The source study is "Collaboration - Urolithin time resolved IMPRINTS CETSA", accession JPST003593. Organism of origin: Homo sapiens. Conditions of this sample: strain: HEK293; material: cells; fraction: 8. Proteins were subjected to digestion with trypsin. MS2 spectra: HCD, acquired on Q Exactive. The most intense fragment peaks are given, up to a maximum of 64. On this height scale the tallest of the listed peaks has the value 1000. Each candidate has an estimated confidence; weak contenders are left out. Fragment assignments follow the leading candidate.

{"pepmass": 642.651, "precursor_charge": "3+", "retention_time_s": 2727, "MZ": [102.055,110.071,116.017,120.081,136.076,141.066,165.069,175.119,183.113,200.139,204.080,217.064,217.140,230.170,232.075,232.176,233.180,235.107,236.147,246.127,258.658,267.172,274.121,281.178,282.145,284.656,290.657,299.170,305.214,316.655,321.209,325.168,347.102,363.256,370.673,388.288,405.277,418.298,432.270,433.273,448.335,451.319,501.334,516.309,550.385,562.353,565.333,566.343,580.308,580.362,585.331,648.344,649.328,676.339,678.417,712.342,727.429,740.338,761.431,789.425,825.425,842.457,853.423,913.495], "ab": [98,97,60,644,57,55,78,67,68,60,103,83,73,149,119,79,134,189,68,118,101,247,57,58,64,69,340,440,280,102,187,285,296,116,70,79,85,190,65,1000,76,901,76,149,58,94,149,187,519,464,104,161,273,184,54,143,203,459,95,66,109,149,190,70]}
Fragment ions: [(451.319, "y1+ +K(tmtpro)"), (580.362, "y2+ +E"), (727.429, "y3+ +F"), (842.457, "y4+ +D"), (913.495, "y5+ +A"), (433.273, "b1+ +(tmtpro)-Q"), (580.308, "b2+ +M(ox)"), (740.338, "b3+ +C(cam)"), (853.423, "b4+ +I"), (562.353, "y2-H2O+"), (825.425, "y4-NH3+"), (516.309, "b2-CH4SO+"), (676.339, "b3-CH4SO+"), (789.425, "b4-CH4SO+"), (405.277, "a1+"), (712.342, "a3+"), (204.080, "int. C(cam)A-CO"), (232.075, "int. C(cam)A"), (246.127, "int. C(cam)I-CO"), (274.121, "int. C(cam)I"), (347.102, "int. C(cam)AD"), (102.055, "imm. E"), (120.081, "imm. F"), (305.214, "cleaved tag")]
Assignment: (tmtpro)-QM(ox)C(cam)IC(cam)ADFEK(tmtpro)
Reliability: very strong
Not ruled out: none
Modified residues: a TMTpro tag on the N-terminus, oxidation on M2, carbamidomethylation on C3, carbamidomethylation on C5 and a TMTpro tag on K10 | Share of listed intensity explained: 57% | Bonds covered: 9 of 9 | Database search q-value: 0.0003 | From protein: Aspartate--tRNA ligase, cytoplasmic (DARS1, P14868) | Protein positions: 255-264